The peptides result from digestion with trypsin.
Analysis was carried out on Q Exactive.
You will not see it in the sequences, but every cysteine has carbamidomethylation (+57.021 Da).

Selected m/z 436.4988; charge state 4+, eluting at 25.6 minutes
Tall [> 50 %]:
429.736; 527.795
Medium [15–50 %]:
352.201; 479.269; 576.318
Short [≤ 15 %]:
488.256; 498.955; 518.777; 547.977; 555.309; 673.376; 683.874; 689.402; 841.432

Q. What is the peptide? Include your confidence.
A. TFKAQIPVNATSPGRR, confident, 99%

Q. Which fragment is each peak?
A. {"y10^2": 527.795, "y8^2": 429.736, "y9^2": 479.269, "b5": 576.318, "y10^3": 352.201, "y10-H2O^2": 518.777, "b6": 689.402, "y13^2": 683.874, "y14^3": 498.955, "y6": 673.376, "y8-NH3": 841.432, "y5-NH3": 555.309, "y15^3": 547.977}

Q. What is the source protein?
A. Probable plastid-lipid-associated protein 10, chloroplastic (PAP10, Q8W4F1), residues 232 to 247.

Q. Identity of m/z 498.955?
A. For m/z 498.955, the assignment is y14^3: the last 14 residues (KAQIPVNATSPGRR), charge 3+.

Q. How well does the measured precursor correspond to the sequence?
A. Referenced to the computed m/z of 436.4970, the error is +4.2 ppm.